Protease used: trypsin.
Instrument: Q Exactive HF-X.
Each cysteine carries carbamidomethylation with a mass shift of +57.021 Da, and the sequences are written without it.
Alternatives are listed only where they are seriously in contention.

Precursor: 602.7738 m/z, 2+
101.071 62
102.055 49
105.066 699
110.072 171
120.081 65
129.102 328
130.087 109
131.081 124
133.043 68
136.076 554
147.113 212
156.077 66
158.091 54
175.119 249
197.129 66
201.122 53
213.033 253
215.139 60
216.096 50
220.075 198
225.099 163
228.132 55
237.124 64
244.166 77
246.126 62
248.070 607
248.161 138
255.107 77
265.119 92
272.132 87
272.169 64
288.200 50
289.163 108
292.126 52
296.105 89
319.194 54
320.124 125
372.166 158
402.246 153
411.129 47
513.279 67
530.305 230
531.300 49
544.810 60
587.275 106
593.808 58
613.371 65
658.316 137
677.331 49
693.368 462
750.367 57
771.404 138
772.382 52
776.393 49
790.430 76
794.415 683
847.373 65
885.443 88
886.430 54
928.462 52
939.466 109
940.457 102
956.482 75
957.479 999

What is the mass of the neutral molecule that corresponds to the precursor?
The value is 1203.533 Da, the product of (m/z − 1.00728) and 2.

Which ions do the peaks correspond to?
y1 = 175.119, y2 = 289.163, y3 = 402.246, y4 = 530.305, y5 = 693.368, y6 = 794.415, y7 = 957.479, b2 = 248.070, b3 = 411.129, y1-NH3 = 158.091, y2-NH3 = 272.132, y4-NH3 = 513.279, y7-H2O = 939.466, y7-NH3 = 940.457, a2 = 220.075, int LN = 228.132, int YT-CO = 237.124, int YT = 265.119, Q immonium = 101.071, C(cam) immonium = 133.043, Y immonium = 136.076

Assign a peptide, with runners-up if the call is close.
* SCYTYQLNR (prob. 0.99)

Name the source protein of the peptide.
alpha-mannosidase (DPMN_035724, A0A9D4M9P2, Dreissena polymorpha), residues 651 to 659.

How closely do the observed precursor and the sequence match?
Calculated m/z 602.7744 implies an error of -1.0 ppm.

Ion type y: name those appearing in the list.
y1, y2, y3, y4, y5, y6 and y7.

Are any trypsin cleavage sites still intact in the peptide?
Zero.